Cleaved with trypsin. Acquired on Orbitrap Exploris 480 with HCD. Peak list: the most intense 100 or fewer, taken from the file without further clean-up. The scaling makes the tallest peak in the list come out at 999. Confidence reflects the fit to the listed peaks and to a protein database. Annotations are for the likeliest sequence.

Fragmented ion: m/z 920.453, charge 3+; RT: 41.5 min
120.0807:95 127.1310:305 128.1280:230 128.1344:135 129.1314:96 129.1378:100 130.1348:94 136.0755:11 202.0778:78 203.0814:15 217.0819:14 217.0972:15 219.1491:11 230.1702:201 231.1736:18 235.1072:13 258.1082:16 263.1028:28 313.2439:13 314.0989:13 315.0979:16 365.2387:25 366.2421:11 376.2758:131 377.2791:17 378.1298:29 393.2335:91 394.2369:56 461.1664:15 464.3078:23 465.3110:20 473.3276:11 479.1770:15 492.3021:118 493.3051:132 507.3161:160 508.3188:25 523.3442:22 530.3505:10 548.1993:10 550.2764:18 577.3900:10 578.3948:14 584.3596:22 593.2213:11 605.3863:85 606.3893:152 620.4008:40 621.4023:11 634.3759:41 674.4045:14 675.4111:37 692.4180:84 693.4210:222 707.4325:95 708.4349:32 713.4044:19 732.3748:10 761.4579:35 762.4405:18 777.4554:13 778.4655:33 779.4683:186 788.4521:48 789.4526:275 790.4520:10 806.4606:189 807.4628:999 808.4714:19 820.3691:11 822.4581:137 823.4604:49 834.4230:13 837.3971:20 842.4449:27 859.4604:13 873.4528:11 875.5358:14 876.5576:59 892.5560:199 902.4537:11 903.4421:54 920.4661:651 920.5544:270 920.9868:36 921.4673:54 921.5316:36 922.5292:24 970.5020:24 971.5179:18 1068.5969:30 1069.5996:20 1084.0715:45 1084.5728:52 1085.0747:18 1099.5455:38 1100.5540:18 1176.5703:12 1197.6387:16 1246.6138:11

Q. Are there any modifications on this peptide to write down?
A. Yes, list a TMT 6/10/11-plex tag on K8 and a TMT 6/10/11-plex tag on K19.

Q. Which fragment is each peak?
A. 120.0807 F immonium; 127.1310 reporter; 128.1280 reporter; 128.1344 reporter; 129.1314 reporter; 129.1378 reporter; 130.1348 reporter; 230.1702 cleaved tag; 231.1736 cleaved tag 13C; 235.1072 a2; 263.1028 b2; 376.2758 y1; 377.2791 y1 13C; 378.1298 b3; 461.1664 b4-H2O; 479.1770 b4; 507.3161 y2; 508.3188 y2 13C; 593.2213 b5; 620.4008 y3; 621.4023 y3 13C; 707.4325 y4; 708.4349 y4 13C; 822.4581 y5; 823.4604 y5 13C; 1068.5969 y7; 1069.5996 y7 13C; 1084.0715 y14^2; 1084.5728 y14^2 13C; 1085.0747 y14^2 13C2; 1176.5703 b8; 1197.6387 y8

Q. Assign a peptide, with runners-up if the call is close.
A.
- FDDTNPEK[TMT6plex]EEQEFVDSIMK[TMT6plex] - very high, 99%

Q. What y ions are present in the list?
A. y1, y2, y3, y4, y5, y7, y8 and y14.

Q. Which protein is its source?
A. Glutamine--tRNA ligase (EU348_03950, A0A411DJ36, Chryseobacterium indologenes), residues 66 to 84 (shared; other genes: 3).

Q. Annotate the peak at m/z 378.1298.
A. m/z 378.1298 is assigned as b3, that is, the first 3 residues (FDD), charge 1+.

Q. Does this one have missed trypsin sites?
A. 1 found, after K8.